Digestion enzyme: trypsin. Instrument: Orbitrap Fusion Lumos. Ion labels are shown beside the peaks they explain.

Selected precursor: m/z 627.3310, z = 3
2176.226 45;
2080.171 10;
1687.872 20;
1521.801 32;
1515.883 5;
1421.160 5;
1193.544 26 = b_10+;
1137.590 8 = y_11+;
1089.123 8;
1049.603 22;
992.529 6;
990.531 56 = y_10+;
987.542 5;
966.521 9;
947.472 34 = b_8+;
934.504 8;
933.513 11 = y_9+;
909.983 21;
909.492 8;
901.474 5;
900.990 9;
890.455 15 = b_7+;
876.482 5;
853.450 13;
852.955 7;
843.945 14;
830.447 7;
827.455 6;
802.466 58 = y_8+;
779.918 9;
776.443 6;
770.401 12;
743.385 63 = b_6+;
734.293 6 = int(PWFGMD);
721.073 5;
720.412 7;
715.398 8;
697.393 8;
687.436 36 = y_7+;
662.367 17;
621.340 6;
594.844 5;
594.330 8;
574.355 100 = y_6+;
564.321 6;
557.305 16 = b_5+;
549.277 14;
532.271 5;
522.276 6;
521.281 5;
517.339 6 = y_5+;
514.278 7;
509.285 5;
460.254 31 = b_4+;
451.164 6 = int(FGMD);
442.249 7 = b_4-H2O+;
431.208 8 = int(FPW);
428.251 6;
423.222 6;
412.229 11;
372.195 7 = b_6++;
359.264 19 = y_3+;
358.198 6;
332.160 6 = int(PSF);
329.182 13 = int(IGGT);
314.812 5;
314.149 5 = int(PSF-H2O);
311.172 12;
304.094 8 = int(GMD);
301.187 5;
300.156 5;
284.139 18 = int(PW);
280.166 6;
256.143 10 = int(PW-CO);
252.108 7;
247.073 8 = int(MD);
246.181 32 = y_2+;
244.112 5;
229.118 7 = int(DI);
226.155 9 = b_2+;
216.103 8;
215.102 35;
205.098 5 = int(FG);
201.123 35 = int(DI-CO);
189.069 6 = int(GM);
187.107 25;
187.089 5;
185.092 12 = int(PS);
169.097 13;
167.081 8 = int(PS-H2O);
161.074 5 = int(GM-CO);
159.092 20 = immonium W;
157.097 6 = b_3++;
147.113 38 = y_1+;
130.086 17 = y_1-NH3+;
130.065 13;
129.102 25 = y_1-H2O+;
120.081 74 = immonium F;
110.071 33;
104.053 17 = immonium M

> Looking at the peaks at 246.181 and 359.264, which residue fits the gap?
The separation is 113.083, consistent with leucine or isoleucine (L/I) at residue mass 113.084.

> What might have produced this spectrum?
KPSFPWFGMDIGGTLVK
Confidence: secure, 99%
Next best: -